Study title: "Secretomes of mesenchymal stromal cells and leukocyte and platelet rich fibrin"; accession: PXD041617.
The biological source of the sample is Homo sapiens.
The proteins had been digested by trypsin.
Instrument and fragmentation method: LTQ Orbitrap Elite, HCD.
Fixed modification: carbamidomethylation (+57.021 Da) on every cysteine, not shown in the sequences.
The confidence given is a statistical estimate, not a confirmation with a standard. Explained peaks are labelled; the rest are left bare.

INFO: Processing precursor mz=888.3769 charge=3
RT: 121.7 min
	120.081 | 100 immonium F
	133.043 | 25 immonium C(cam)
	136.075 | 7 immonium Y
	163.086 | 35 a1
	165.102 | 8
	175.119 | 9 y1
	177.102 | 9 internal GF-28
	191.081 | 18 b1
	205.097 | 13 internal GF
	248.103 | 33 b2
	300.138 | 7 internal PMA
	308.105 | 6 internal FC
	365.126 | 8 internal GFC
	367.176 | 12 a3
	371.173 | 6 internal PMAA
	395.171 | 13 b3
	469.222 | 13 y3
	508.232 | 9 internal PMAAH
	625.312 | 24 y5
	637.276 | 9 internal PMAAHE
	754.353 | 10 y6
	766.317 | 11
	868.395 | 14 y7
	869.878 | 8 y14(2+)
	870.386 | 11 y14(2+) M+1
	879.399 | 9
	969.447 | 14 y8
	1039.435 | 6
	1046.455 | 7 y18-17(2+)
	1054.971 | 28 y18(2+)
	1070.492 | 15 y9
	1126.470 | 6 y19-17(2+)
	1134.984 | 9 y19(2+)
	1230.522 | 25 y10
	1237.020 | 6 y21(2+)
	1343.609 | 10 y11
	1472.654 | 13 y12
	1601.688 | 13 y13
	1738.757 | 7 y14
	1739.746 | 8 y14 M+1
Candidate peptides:
1) (carb)-FGFCPMAAHEEICTTNEGVMYR: probable, 90%
Formula: C113H167N31O36S4 | Mass error: +0.6 ppm | Backbone bonds with an ion: 16 of 21 | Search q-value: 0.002 | Protein match: Fibronectin (FN1, P02751) | Protein's organism: Homo sapiens | Residues the ladder does not order: P5-A8, G18-V19, M20-Y21